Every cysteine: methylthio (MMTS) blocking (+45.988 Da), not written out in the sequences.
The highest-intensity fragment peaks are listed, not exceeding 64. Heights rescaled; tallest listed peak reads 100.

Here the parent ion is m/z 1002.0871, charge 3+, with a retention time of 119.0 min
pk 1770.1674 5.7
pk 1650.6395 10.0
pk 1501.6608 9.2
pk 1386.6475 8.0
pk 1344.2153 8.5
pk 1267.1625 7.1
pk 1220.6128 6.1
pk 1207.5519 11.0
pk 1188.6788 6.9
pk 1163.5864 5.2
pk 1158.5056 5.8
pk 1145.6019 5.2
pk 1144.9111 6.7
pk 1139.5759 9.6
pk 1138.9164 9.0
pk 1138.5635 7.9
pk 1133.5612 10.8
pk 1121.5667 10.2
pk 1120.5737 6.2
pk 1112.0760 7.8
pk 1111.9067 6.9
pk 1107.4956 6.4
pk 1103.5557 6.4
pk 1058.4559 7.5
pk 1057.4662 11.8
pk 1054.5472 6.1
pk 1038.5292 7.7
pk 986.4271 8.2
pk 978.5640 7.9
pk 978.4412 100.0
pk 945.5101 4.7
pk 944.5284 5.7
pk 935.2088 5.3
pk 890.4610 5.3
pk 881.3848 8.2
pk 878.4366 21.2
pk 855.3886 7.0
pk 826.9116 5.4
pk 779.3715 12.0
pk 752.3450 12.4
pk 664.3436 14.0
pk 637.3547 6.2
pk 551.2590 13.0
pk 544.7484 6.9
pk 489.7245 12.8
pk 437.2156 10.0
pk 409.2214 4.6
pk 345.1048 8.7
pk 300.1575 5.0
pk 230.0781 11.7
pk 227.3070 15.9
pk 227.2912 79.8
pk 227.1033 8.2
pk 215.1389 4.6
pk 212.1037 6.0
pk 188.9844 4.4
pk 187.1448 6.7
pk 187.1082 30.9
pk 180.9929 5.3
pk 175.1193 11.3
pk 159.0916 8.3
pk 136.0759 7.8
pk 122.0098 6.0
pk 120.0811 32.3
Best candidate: MSLWAEHMATLDDCFTQPESIECVR
Match probability: 90%
Close rivals: n/a
Monoisotopic mass: 3003.2403 Da
Mass error: -0.3 ppm
Bond coverage: 11 of 24
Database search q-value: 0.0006
Peaks accounted for: 120.0811 = immonium F, 159.0916 = immonium W, 175.1193 = y1, 489.7245 = y8^2+, 544.7484 = y9-H2O^2+, 752.3450 = y6, 855.3886 = b7, 881.3848 = y7, 978.4412 = y8, 986.4271 = b8, 1057.4662 = b9, 1158.5056 = b10, 1207.5519 = y10, 1501.6608 = b13, 1650.6395 = b14

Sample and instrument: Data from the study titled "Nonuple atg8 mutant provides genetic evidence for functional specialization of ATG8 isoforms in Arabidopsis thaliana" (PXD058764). Biological source: Arabidopsis thaliana. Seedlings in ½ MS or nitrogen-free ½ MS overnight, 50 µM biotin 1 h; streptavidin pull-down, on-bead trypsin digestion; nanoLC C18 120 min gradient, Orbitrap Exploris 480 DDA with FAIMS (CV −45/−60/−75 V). Sample conditions: strain: Col-0; material: seedlings, 7-day-old; extract: streptavidin pull-down of biotinylated proteins, on-bead trypsin digest. Digestion of the proteins employed trypsin. Data were collected with HCD fragmentation on Orbitrap Exploris 480.